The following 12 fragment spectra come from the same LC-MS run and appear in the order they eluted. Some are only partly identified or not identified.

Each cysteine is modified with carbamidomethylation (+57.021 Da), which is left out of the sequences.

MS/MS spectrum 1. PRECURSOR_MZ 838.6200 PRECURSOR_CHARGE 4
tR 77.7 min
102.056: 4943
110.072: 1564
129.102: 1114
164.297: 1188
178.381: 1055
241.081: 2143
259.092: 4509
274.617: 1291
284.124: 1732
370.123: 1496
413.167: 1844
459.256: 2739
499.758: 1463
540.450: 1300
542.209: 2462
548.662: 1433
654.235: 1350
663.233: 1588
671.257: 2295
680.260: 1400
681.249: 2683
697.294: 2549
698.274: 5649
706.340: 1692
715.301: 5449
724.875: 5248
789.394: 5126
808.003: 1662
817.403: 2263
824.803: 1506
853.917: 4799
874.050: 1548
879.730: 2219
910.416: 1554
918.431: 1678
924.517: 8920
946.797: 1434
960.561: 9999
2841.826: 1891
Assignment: TEGNNQAPGEEEEEEEEATNTHPPASLPSQK picked at isotope +2 60%
Annotated peaks:
459.256	y(4)
924.517	y(9)
724.875	y(14)++
789.394	y(15)++
853.917	y(16)++
918.431	y(17)++
715.301	b(7)
129.102	y(1)-H2O
697.294	b(7)-H2O
698.274	b(7)-NH3
241.081	internal-EE-H2O
259.092	internal-EE
284.124	internal-PGE
413.167	internal-PGEE
542.209	internal-PGEEE
102.056	imm E
110.072	imm H

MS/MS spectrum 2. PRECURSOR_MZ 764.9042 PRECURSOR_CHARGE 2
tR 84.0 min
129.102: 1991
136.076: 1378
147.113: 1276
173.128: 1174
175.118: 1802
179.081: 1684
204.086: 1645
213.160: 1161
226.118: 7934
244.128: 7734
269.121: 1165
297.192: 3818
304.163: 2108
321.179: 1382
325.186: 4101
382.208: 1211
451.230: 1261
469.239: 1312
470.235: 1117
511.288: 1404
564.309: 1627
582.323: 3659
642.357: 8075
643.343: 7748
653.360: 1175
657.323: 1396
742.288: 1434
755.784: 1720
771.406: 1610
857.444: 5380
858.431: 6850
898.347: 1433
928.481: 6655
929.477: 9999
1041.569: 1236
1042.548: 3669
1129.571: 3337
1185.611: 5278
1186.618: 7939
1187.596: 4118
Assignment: AATVGSLASQ[+0.9840]PLQER 70%; or AATVGSLASQPLQ[+0.9840]ER 25%
Annotated peaks (best match):
175.118	y(1)
304.163	y(2)
642.357	y(5)
771.406	y(6)
858.431	y(7)
929.477	y(8)
1042.548	y(9)
1129.571	y(10)
1186.618	y(11)
643.343	y(12)++
244.128	b(3)
226.118	b(3)-H2O
325.186	b(4)-H2O
382.208	b(5)-H2O
469.239	b(6)-H2O
582.323	b(7)-H2O
653.360	b(8)-H2O

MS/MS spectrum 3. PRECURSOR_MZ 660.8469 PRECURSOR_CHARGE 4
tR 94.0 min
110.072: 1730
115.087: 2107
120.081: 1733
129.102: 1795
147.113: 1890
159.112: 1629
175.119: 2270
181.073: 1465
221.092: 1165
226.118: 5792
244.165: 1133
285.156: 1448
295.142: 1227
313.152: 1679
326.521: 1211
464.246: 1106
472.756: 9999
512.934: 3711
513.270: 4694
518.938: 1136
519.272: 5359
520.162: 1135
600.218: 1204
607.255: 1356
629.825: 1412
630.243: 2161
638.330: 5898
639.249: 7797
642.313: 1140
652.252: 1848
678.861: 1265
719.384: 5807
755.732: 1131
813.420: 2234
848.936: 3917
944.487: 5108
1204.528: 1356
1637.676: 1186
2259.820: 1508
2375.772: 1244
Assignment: PSQSLPASHAHLQVTAAPQSLCALR 90%
Annotated peaks:
175.119	y(1)
519.272	y(4)
719.384	y(6)
944.487	y(8)
472.756	y(8)++
313.152	b(3)
513.270	b(5)
518.938	b(15)+++
813.420	b(16)++
848.936	b(17)++
464.246	y(8)-NH3++
295.142	b(3)-H2O
285.156	a(3)
226.118	internal-PQ
110.072	imm H

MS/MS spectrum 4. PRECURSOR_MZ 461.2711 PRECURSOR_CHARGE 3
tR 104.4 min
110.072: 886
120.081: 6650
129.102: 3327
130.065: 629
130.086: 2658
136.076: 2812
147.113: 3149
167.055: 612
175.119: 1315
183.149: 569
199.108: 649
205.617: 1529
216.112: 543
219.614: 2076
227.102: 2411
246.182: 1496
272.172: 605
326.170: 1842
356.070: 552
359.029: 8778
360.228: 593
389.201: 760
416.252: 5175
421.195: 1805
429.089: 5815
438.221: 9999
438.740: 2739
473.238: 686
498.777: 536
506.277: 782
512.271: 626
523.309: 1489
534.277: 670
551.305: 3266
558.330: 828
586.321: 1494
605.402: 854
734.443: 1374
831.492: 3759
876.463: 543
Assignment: [+43.0058]-RTHLPEVFLVK 75%
Annotated peaks:
147.113	y(1)
246.182	y(2)
605.402	y(5)
734.443	y(6)
831.492	y(7)
416.252	y(7)++
438.221	b(3)
219.614	b(3)++
551.305	b(4)
389.201	b(6)++
876.463	b(7)
438.740	b(7)++
512.271	b(8)++
129.102	y(1)-H2O
130.086	y(1)-NH3
421.195	b(3)-NH3
534.277	b(4)-NH3
523.309	a(4)
199.108	internal-PE-CO
227.102	internal-PE
326.170	internal-PEV
360.228	internal-VFL
473.238	internal-PEVF
586.321	internal-PEVFL
110.072	imm H
120.081	imm F

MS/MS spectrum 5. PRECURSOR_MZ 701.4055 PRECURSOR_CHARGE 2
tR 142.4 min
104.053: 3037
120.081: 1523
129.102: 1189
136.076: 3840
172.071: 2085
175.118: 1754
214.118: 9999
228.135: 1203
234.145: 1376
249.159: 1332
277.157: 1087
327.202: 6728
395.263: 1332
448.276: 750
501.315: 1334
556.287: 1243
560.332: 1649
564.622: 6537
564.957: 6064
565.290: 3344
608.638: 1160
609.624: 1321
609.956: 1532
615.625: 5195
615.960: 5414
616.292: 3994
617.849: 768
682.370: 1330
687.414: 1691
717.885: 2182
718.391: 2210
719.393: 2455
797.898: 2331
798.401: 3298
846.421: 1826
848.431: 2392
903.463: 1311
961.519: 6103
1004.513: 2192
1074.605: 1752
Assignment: VNLILEGVDTISK picked at isotope +1 99%
Annotated peaks:
234.145	y(2)
448.276	y(4)
719.393	y(7)
848.431	y(8)
961.519	y(9)
1074.605	y(10)
214.118	b(2)
327.202	b(3)
129.102	y(1)-H2O

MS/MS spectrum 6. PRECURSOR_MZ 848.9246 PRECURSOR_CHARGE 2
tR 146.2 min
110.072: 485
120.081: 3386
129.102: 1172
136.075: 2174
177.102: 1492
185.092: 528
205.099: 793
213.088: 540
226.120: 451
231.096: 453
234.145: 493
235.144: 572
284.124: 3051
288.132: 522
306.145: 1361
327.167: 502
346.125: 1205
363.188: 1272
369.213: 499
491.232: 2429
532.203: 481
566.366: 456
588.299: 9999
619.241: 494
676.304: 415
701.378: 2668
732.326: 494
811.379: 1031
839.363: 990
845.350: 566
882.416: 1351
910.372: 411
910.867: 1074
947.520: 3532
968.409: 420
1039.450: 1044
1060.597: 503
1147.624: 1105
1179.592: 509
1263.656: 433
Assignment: GFTEDSIVFLPQTDK 99%
Annotated peaks:
363.188	y(3)
588.299	y(5)
701.378	y(6)
947.520	y(8)
1060.597	y(9)
1147.624	y(10)
205.099	b(2)
306.145	b(3)
129.102	y(1)-H2O
288.132	b(3)-H2O
532.203	b(5)-H2O
619.241	b(6)-H2O
732.326	b(7)-H2O
177.102	a(2)
213.088	internal-TE-H2O
226.120	internal-PQ
231.096	internal-TE
327.167	internal-PQT
346.125	internal-TED
120.081	imm F

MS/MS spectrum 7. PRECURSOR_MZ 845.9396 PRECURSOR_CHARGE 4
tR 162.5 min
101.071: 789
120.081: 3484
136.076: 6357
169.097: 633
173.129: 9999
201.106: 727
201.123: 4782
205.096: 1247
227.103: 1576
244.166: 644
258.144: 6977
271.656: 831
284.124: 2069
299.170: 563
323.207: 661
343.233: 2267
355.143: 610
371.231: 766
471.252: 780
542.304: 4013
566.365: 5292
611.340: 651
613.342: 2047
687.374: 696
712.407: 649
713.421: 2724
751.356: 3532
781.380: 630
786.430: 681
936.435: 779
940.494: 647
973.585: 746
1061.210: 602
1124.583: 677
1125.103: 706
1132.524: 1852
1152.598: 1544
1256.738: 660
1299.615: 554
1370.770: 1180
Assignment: TVGLPCRSTCPPCPAELLGGPSVFLFPPKPK picked at isotope +1 90%
Annotated peaks:
244.166	y(2)
566.365	y(5)
973.585	y(8)
1256.738	y(11)
1370.770	y(13)
201.123	b(2)
258.144	b(3)
371.231	b(4)
1132.524	b(10)
173.129	a(2)
343.233	a(4)
169.097	internal-PA
323.207	internal-PPK
355.143	internal-CPP
120.081	imm F

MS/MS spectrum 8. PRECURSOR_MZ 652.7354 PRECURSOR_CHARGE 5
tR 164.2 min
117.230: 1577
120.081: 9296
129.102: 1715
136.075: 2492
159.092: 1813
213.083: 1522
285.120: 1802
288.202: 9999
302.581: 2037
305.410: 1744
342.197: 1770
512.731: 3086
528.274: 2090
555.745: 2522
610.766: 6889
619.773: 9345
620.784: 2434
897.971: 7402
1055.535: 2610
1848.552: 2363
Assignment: RVHEEEDAGSQLIGFYDEIRTPLLSDIR picked at isotope +1 60%
Annotated peaks:
288.202	y(2)
897.971	y(15)++
555.745	b(10)++
619.773	b(11)++
120.081	b(2)-NH3++
610.766	b(11)-H2O++
136.075	imm Y

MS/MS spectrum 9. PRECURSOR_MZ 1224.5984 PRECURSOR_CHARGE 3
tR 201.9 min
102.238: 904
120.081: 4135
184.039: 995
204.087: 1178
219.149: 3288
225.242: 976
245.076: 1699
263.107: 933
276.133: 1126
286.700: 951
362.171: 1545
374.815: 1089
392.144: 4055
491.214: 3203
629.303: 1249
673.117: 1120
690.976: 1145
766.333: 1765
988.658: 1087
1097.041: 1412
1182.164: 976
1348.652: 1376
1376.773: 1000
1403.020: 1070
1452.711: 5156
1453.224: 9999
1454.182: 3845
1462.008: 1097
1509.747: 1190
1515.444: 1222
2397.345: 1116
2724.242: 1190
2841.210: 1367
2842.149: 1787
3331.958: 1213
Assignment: VFDEFQPLVEEPQNLVKQNCELFEQLGEYK picked at isotope +2 45%; or VFDEFQPLVEEPQN[+0.9840]LVKQNCELFEQLGEYK picked at isotope +1 5%
Annotated peaks (best match):
1452.711	y(24)++
362.171	b(3)
491.214	b(4)
766.333	b(6)
219.149	a(2)
392.144	internal-FDE
120.081	imm F
1453.224	y(24)++ isotope

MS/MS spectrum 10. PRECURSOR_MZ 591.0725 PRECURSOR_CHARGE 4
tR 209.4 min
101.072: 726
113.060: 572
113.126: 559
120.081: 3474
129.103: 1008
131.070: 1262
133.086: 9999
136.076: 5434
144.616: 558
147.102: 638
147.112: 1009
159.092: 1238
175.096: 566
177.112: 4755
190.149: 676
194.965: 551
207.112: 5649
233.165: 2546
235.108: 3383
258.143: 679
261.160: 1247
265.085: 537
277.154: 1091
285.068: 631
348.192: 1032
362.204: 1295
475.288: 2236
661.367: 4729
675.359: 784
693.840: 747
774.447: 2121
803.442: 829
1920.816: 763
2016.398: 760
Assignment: AYIFIDEAHITQALIWLSQK picked at isotope +1 90%
Annotated peaks:
147.112	y(1)
362.204	y(3)
475.288	y(4)
661.367	y(5)
774.447	y(6)
235.108	b(2)
348.192	b(3)
129.103	y(1)-H2O
258.143	y(2)-NH3
207.112	a(2)
233.165	internal-IF-CO
261.160	internal-IF
277.154	internal-YI
101.072	imm Q
120.081	imm F
136.076	imm Y
159.092	imm W

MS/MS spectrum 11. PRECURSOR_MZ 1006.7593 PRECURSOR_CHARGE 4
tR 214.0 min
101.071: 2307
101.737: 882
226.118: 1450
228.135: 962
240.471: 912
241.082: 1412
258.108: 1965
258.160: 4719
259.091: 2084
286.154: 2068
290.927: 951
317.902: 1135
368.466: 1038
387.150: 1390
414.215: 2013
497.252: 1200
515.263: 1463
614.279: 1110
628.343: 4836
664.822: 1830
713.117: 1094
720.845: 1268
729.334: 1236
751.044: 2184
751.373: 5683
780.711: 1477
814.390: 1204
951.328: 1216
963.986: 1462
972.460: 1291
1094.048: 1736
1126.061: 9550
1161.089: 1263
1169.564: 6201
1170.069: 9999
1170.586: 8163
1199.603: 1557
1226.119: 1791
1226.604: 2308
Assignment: WVQTLSEQVQEELLSPQVTQELTTLMDETM[+15.9949]KELK picked at isotope +3 60%; or WVQTLSEQVQEELLSPQVTQELTTLM[+15.9949]DETMKELK picked at isotope +3 30%
Annotated peaks (best match):
963.986	y(16)++
1126.061	y(19)++
751.044	y(19)+++
1169.564	y(20)++
1226.119	y(21)++
286.154	b(2)
414.215	b(3)
515.263	b(4)
628.343	b(5)
972.460	b(8)
1199.603	b(10)
497.252	b(4)-H2O
258.160	a(2)
226.118	internal-PQ
228.135	internal-VQ
241.082	internal-EE-H2O
258.108	internal-EQ
259.091	internal-EE
387.150	internal-QEE
101.071	imm Q
751.373	y(19)+++ isotope
1170.069	y(20)++ isotope

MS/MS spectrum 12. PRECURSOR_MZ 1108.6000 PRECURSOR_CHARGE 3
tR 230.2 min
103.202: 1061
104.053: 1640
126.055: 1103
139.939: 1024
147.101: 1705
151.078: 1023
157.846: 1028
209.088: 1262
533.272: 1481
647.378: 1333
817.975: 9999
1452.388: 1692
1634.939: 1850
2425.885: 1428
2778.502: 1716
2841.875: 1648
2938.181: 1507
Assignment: LQELTLEDLEITGTMPPLPLEATGLALSSLR picked at isotope +2 55%
Annotated peaks:
1634.939	y(16)
817.975	y(16)++
647.378	internal-PPLPLE
104.053	imm M

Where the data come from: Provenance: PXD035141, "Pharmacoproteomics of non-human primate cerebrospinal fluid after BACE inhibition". The material is from Macaca mulatta. Pharmacoproteomics of rhesus macaque cerebrospinal fluid after a single oral dose of the BACE inhibitor MBI-4 or vehicle, to find in vivo BACE1 substrates. CSF was sampled before dosing and at 12 and 24 h after dosing, with three animals per dose level. The sample: material: cerebrospinal fluid. Proteins were subjected to digestion with trypsin. MS/MS on Q Exactive, fragmentation by HCD.